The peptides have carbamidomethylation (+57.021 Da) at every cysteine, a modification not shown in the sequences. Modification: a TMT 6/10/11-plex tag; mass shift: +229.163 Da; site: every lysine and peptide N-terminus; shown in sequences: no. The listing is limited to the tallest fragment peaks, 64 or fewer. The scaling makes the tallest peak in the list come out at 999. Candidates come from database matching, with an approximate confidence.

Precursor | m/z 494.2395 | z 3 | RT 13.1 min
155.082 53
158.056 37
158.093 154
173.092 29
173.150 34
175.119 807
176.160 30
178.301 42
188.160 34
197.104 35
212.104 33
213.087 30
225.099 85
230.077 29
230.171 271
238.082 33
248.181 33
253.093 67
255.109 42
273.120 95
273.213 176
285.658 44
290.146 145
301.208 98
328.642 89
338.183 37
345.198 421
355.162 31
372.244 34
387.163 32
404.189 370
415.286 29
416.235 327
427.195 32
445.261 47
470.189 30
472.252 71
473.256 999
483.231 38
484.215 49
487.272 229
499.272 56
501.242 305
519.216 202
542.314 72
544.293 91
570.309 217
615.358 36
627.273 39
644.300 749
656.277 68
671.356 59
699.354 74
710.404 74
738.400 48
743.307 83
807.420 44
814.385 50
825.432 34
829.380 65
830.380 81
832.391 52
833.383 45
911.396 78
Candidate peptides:
#1 ADGPPASHDGGDR (confidence 99%)
Modifications: only the fixed ones; Calculated mass: 1479.6905 Da; Error: +4.1 ppm; Share of listed intensity explained: 61%; Backbone bonds with an ion: 10 of 12; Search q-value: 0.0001; Protein's organism: Mus musculus; Order not fixed by the main ion series: P5-A6
Fragment ions:
| m/z | ion |
|---|---|
| 155.08 | internal GP |
| 158.09 | y1-NH3 |
| 175.12 | y1 |
| 197.10 | internal SH-CO |
| 225.10 | internal SH |
| 230.08 | internal DGG |
| 230.17 | intact tag |
| 253.09 | internal HD |
| 273.12 | y2-NH3 |
| 273.21 | a1 |
| 290.15 | y2 |
| 301.21 | b1 |
| 328.64 | y6(2+) |
| 387.16 | y4-NH3 |
| 404.19 | y4 |
| 416.24 | b2 |
| 445.26 | a3 |
| 473.26 | b3 |
| 519.22 | y5 |
| 542.31 | a4 |
| 570.31 | b4 |
| 656.28 | y6 |
| 710.40 | a6 |
| 738.40 | b6 |
| 743.31 | y7 |
| 807.42 | b7-H2O |
| 825.43 | b7 |
| 911.40 | y9 |

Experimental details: Taxon: Mus musculus. Mouse model of Parkinson disease expressing A53T alpha-synuclein was compared with the same model carrying a mild mitochondrial protein import clogger (Ant1 mutant). Detergent-insoluble fractions of spinal cord were analysed by TMT proteomics to find co-aggregating mitochondrial proteins. The sample: material: spinal cord, Triton X-100 insoluble fraction; extract: 0.5% Triton X-100 insoluble fraction. The protein sample was treated with trypsin for digestion. Instrument: Orbitrap Fusion Lumos.